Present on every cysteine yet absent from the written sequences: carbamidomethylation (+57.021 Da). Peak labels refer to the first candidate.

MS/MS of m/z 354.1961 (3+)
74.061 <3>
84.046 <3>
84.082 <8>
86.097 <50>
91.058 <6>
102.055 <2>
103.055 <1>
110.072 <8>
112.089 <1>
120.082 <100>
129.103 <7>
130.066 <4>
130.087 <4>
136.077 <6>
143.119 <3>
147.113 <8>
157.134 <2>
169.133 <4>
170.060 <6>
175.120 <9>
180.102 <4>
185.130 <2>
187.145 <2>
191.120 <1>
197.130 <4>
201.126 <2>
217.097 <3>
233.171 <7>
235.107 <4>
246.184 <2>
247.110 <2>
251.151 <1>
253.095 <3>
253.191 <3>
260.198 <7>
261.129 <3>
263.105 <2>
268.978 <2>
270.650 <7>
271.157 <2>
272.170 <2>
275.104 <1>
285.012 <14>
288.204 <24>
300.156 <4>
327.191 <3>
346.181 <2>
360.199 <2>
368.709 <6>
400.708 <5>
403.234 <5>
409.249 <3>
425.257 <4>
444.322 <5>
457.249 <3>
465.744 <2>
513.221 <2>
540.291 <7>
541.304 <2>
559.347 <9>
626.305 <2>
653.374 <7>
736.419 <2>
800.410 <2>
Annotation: 175.120 -> y1 +R, 288.204 -> y2 +I, 403.234 -> y3 +D, 540.291 -> y4 +H, 270.650 -> y4^2+, 653.374 -> y5 +L, 327.191 -> y5^2+, 800.410 -> y6 +M(+15.99), 400.708 -> y6^2+, 457.249 -> y7^2+ +I, 368.709 -> y6-64^2+, 251.151 -> internal LH, 253.095 -> internal HD, 261.129 -> internal IM(+15.99), 86.097 -> imm. L/I, 110.072 -> imm. H, 112.089 -> imm. R-17, 120.082 -> imm. F
Match: FIM(+15.99)LHDIR
How sure: 99%
Formula: C48H77N13O12S | Calculated monoisotopic mass: 1059.5535 Da | Share of listed intensity explained: 59% | Backbone bonds with an ion: 7 of 7 | From protein: Trafficking protein particle complex subunit 2 (TRAPPC2, P0DI81)

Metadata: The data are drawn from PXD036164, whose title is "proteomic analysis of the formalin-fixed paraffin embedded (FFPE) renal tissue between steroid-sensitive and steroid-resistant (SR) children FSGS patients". Derived from Homo sapiens. Experimental condition: material: kidney biopsy, formalin-fixed paraffin-embedded; clinical group: focal segmental glomerulosclerosis (children). For digestion, trypsin was used. MS/MS on Q Exactive HF, fragmentation by HCD.